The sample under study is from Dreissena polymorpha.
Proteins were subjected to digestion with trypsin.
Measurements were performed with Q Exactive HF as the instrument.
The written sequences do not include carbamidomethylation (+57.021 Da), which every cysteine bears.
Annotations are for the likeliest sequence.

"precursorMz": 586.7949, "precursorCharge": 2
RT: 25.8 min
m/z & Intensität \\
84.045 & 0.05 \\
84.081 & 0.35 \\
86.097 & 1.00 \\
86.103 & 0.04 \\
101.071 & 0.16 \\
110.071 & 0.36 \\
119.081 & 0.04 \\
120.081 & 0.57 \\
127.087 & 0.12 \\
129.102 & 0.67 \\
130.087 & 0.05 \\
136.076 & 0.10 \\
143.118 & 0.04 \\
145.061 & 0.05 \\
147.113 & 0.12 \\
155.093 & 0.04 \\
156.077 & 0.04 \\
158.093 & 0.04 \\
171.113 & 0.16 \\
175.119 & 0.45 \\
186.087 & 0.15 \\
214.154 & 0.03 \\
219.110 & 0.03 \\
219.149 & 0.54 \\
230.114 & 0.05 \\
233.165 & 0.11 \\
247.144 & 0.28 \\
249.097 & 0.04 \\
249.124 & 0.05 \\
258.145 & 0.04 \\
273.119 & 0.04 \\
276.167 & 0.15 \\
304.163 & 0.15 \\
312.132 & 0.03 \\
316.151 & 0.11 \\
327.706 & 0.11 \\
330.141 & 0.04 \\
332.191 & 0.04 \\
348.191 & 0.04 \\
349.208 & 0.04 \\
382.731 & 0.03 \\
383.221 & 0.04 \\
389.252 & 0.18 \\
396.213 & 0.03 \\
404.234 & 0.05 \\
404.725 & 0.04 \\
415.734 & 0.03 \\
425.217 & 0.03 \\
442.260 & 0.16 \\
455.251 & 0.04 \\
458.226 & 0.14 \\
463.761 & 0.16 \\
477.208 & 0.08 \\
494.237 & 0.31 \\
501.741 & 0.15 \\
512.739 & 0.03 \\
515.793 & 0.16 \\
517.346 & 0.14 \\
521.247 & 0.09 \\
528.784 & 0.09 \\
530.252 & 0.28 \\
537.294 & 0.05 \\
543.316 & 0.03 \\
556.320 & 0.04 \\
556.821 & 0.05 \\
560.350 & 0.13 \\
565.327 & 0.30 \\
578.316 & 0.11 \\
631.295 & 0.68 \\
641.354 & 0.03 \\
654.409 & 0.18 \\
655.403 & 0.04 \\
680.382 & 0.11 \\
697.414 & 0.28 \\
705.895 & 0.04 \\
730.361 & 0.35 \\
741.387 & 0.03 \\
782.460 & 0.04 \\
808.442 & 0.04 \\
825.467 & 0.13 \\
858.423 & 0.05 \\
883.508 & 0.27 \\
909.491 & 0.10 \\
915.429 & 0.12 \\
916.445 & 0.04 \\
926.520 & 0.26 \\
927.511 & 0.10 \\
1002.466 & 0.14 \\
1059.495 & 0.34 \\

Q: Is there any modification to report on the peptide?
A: Yes, it carries oxidation to kynurenine on W8.

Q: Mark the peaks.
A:
175.119 → y1 +R
304.163 → y2 +E
494.237 → y3 +W(kyn)
631.295 → y4 +H
730.361 → y5 +V
858.423 → y6 +Q
458.226 → y7 2+ +G
1002.466 → y8 +S
501.741 → y8 2+
1059.495 → y9 +G
530.252 → y9 2+
171.113 → b2 +IG
258.145 → b3 +S
158.093 → y1-NH3
477.208 → y3-NH3
521.247 → y9-H2O 2+
425.217 → b5-H2O
143.118 → a2
273.119 → internal SGQ
330.141 → internal GSGQ
84.045 → immonium E-H2O
86.097 → immonium L/I
101.071 → immonium Q
110.071 → immonium H

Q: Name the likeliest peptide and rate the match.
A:
1. IGSGQVHW(kyn)ER (prob. 90%)

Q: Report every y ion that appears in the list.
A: y1, y2, y3, y4, y5, y6, y7, y8 and y9.

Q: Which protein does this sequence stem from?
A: Alpha-2-macroglobulin (DPMN_107739, A0A9D4K7I7), residues 1320 to 1329 (shared; other genes: 1).

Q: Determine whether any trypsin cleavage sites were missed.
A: There are none.

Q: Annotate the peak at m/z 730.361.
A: The ion y5 gives the peak at m/z 730.361; it corresponds to the last 5 residues (VHWER), charge 1+.